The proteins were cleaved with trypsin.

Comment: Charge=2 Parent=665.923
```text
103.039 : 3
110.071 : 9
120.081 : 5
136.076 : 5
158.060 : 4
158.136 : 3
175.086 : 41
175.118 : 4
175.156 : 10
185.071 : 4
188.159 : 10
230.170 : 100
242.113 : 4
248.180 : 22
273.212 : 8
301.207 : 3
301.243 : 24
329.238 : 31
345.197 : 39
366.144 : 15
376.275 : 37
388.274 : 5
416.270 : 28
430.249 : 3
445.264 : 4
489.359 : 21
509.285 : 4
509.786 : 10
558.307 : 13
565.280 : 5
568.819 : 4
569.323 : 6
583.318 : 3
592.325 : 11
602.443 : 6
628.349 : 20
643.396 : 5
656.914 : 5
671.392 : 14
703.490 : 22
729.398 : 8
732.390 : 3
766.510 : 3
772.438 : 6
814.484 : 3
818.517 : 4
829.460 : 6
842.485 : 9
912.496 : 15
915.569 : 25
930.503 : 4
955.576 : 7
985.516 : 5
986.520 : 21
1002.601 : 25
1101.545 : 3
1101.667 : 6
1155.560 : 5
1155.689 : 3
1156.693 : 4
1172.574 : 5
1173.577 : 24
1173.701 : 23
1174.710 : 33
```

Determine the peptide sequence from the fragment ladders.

Since the precursor at m/z 665.923 has charge 2+, its neutral mass is 1329.831 Da.

y series, C-terminal end first, starting from the mass of water plus a proton (19.018):
y1 376.275: +357.257 = K(+229.16)
y2 489.359: +113.084 = L/I
y3 602.443: +113.084 = L/I
y4 703.490: +101.047 = T
y5 818.517: +115.027 = D
y6 915.569: +97.052 = P
y7 1002.601: +87.032 = S
Between the last y ion and the whole peptide (MH+): 328.24 = V with the terminal +229.16

b-ion ladder, read starting at the N-terminus, from a single proton (1.007):
b1 329.238: +328.231 = V with the terminal +229.16
b2 416.270: +87.032 = S
b4 628.349: +212.079 = maybe D + P; order not shown
b5 729.398: +101.049 = T
b6 842.485: +113.087 = L/I
Beyond the last b ion, up to the whole peptide (MH+, less water): 470.34 = maybe K(+229.16) + L/I; order not shown

Spectrum assigned to [TMT6plex]-VSPDTILK[TMT6plex] (calc. 1329.827 Da). The masses do not tell L from I, so that choice is not read from the ladders.

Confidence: 99%
Ion assignments: 230.170 (tag ion) | 301.243 (a1) | 329.238 (b1) | 376.275 (y1) | 388.274 (a2) | 416.270 (b2) | 489.359 (y2) | 602.443 (y3) | 628.349 (b4) | 656.914 (p-H2O(2+)) | 703.490 (y4) | 729.398 (b5) | 814.484 (a6) | 818.517 (y5) | 842.485 (b6) | 915.569 (y6) | 1002.601 (y7)